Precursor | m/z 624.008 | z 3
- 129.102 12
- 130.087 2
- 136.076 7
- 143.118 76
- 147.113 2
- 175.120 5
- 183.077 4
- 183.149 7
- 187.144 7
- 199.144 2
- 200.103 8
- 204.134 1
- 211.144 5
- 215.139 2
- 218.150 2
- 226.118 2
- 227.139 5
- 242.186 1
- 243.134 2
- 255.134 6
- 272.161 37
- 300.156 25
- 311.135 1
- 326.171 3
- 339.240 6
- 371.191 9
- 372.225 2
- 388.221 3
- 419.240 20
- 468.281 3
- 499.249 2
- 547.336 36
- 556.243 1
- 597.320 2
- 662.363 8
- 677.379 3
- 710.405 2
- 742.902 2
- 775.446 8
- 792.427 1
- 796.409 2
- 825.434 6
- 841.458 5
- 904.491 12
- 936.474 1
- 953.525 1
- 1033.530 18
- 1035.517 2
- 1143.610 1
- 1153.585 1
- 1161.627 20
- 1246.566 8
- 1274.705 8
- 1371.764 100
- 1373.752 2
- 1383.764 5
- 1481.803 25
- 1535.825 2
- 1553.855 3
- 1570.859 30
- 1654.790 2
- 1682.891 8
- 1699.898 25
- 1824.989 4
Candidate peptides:
1. [+57.0215]-LEAQPLKEELDKPFR, 0.80
2. LE[+57.0215]AQPLKEELDKPFR, 0.05
Too few site-determining ions to place the modification firmly.
Observed mass: 1869.002 Da
Assigned peaks under the best match:
| m/z | ion |
|---|---|
| 143.12 | a1 |
| 175.12 | y1 |
| 183.15 | int PL-CO |
| 200.10 | int AQ |
| 211.14 | int PL |
| 215.14 | int EL-CO |
| 226.12 | int QP |
| 242.19 | int LK |
| 243.13 | int EL |
| 272.16 | a2 |
| 300.16 | b2 |
| 339.24 | int PLK |
| 371.19 | b3 |
| 419.24 | y3 |
| 468.28 | int PLKE |
| 499.25 | b4 |
| 547.34 | y4 |
| 597.32 | int PLKEE |
| 662.36 | y5 |
| 677.38 | y11-H2O(2+) |
| 710.41 | int PLKEEL |
| 775.45 | y6 |
| 904.49 | y7 |
| 1033.53 | y8 |
| 1143.61 | y9-H2O |
| 1161.63 | y9 |
| 1274.71 | y10 |
| 1371.76 | y11 |
| 1481.80 | y12-H2O |
| 1570.86 | y13 |
| 1699.90 | y14 |

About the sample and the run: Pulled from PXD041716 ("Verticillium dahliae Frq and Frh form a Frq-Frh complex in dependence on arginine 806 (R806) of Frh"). The sample is from Verticillium dahliae JR2. Recorded for this sample: strain: JR2; material: mycelium; medium: simulated xylem medium; time: 2 days; extract: GFP pull-down eluate. The enzyme used for digestion was trypsin. MS used: Q Exactive HF. Fragment m/z values are singly charged equivalents where a charge could be assigned, and as recorded otherwise.